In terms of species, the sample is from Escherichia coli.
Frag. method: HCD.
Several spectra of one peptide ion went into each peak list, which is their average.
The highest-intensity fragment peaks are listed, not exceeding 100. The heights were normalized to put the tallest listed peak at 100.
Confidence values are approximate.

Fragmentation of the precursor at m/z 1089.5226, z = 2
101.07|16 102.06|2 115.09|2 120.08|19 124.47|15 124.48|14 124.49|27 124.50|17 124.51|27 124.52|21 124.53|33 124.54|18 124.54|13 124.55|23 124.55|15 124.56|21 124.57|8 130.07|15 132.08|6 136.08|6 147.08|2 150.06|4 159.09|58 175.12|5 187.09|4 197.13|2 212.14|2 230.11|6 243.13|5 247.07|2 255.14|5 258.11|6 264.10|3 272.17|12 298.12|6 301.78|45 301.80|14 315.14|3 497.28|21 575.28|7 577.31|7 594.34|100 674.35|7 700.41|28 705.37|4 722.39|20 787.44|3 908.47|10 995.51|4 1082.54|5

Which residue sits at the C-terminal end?
Arginine, R.

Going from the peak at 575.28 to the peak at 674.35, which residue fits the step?
The residue matching the gap of 99.07 is valine (V), residue mass 99.07.

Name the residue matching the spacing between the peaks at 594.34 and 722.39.
Gap: 128.05 | Match: glutamine (Q) | Residue mass: 128.06

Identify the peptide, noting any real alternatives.
FGLEQVLT[+79.9663]QSSWQPPQPR (confidence 95%)

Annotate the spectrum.
ion	m/z
imm(Q)	101.07
imm(E)	102.06
imm(F)	120.08
imm(W)	159.09
y1	175.12
b2-H2O	187.09
int EQ-CO	230.11
int LE	243.13
y2-NH3	255.14
int EQ	258.11
y2	272.17
int WQ	315.14
y4	497.28
b5	575.28
y5-NH3	577.31
y5	594.34
b6	674.35
y6-NH3	705.37
y6	722.39
b7	787.44
y7	908.47
y8	995.51
y9	1082.54

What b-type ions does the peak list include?
b5, b6 and b7.

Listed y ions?
y1, y2, y4, y5, y6, y7, y8 and y9.

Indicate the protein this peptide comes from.
Bifunctional uridylyltransferase/uridylyl-removing enzyme (glnD, P27249), residues 772 to 789.

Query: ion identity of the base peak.
m/z 594.34: y5, the last 5 residues (PPQPR), charge 1+.